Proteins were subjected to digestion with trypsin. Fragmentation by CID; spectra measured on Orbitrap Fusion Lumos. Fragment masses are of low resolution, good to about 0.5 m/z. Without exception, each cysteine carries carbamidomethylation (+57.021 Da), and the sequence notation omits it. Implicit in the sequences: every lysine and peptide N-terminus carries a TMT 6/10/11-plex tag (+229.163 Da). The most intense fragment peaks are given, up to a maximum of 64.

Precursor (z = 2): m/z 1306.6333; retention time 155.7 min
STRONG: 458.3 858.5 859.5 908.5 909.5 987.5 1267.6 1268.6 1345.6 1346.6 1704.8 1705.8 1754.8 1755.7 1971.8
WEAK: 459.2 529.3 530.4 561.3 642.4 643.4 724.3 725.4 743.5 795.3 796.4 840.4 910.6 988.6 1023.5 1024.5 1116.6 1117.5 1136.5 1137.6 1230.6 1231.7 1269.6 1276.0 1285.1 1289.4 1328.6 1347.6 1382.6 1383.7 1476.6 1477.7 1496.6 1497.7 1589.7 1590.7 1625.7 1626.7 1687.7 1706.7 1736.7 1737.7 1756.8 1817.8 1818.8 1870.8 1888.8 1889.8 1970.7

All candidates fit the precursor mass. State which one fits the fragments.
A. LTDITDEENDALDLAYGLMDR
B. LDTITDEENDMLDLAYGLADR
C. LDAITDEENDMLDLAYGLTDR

The answer is LDAITDEENDMLDLAYGLTDR, option C.

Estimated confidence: 99%
Ion assignments: b2 = 458.3 | b2 13C = 459.2 | b3 = 529.3 | b3 13C = 530.4 | y5 = 561.3 | b4 = 642.4 | b4 13C = 643.4 | y6 = 724.3 | b5 = 743.5 | y7 = 795.3 | y7 13C = 796.4 | b6-H2O = 840.4 | b6 = 858.5 | b6 13C = 859.5 | y8 = 908.5 | y8 13C = 909.5 | b7 = 987.5 | b7 13C = 988.6 | y9 = 1023.5 | y9 13C = 1024.5 | b8 = 1116.6 | b8 13C = 1117.5 | y10 = 1136.5 | b9 = 1230.6 | y11 = 1267.6 | b10-NH3 = 1328.6 | b10 = 1345.6 | b10 13C = 1346.6 | y12 = 1382.6 | b11 = 1476.6 | y13 = 1496.6 | b12 = 1589.7 | y14 = 1625.7 | b13-NH3 = 1687.7 | b13 = 1704.8 | y15-H2O = 1736.7 | y15-NH3 = 1737.7 | y15 = 1754.8 | b14 = 1817.8 | b15 = 1888.8